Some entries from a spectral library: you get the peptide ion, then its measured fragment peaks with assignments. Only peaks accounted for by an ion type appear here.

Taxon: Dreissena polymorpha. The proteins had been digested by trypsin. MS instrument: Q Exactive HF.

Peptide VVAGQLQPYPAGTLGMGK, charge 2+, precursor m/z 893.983
129.102 25 y1-H2O+
136.076 33 imm Y
147.112 10 y1+
171.149 21 a2+
199.143 23 b2+
204.133 7 y2+
257.124 35 internal AGQ
299.171 5 internal GQL
327.201 9 b4+
356.191 18 internal VAGQ
370.205 20 internal QLQ
392.194 17 y4+
455.258 7 b5+
505.280 6 y5+
663.345 23 y7+
831.441 82 y9+
1073.525 9 y11-H2O+
1091.554 100 y11+
1201.601 9 y12-H2O+
1202.596 36 y12-NH3+
1332.697 8 y13+
Certainty: confident

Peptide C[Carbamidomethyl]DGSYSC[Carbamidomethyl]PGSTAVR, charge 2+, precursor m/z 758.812
133.043 22 a1+
136.076 17 imm Y
175.119 22 y1+
248.069 7 a2+
274.187 4 y2+
276.065 33 b2+
333.086 28 b3+
344.194 2 y7++
392.124 9 a4+
402.107 19 b4-H2O+
420.117 14 b4+
446.272 4 y4+
533.306 3 y5+
590.324 7 y6+
670.350 4 y7-NH3+
687.378 100 y7+
847.409 40 y8+
934.442 64 y9+
1097.506 30 y10+
1184.537 14 y11+
1241.553 24 y12+
1356.574 3 y13+
Certainty: confident

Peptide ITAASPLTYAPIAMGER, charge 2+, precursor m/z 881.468
136.076 16 imm Y
159.076 6 internal AS
173.091 9 internal TA
175.119 23 y1+
183.149 12 internal PL-CO
185.092 3 internal SP
187.143 10 a2+
197.128 19 b2-H2O+
211.143 10 internal PL
212.103 6 internal AAS-H2O
215.138 11 b2+
226.118 3 internal TAA-H2O
230.112 6 internal AAS
244.129 10 internal TAA
268.165 25 b3-H2O+
286.175 7 b3+
294.180 6 internal PLT-H2O
312.190 7 internal PLT
331.160 3 internal TAAS
357.211 3 b4+
361.183 3 y3+
426.233 4 b5-H2O+
611.325 3 y11++
756.374 4 y7-NH3+
773.398 47 y7+
844.434 30 y8+
1007.495 32 y9+
1108.545 35 y10+
1221.616 8 y11+
1318.680 100 y12+
1405.718 25 y13+
1476.736 7 y14+
1547.778 7 y15+
Certainty: confident

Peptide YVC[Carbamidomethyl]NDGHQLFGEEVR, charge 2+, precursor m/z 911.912
133.043 45 imm C(cam)
136.075 65 imm Y
175.119 58 y1+
187.072 9 internal GE
195.087 10 internal GH
235.144 85 a2+
263.139 30 b2+
266.124 9 internal HQ
274.186 68 y2+
275.080 13 internal C[Carbamidomethyl]N
390.106 16 internal C[Carbamidomethyl]ND
403.230 16 y3+
423.169 16 b3+
557.782 12 y9++
589.293 85 y5+
736.361 96 y6+
772.337 15 y13-NH3++
780.847 60 y13++
818.325 31 a7+
846.323 29 b7+
849.446 100 y7+
960.484 18 y8-NH3+
974.375 28 b8+
977.508 87 y8+
1114.554 46 y9+
1171.587 96 y10+
1234.521 11 b10+
1286.611 32 y11+
1400.643 38 y12+
1560.682 37 y13+
Certainty: confident

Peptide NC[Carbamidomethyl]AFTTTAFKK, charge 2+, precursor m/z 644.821
120.081 93 imm F
129.102 100 y1-H2O+
130.086 17 y1-NH3+
133.044 10 imm C(cam)
147.113 20 y1+
247.086 8 a2+
258.055 9 b2-NH3+
275.081 62 b2+
275.209 9 y2+
329.092 6 b3-NH3+
346.119 30 b3+
422.271 7 y3+
493.315 8 y4+
594.356 8 y5+
695.402 16 y6+
796.453 27 y7+
943.534 33 y8+
1014.568 33 y9+
Certainty: confident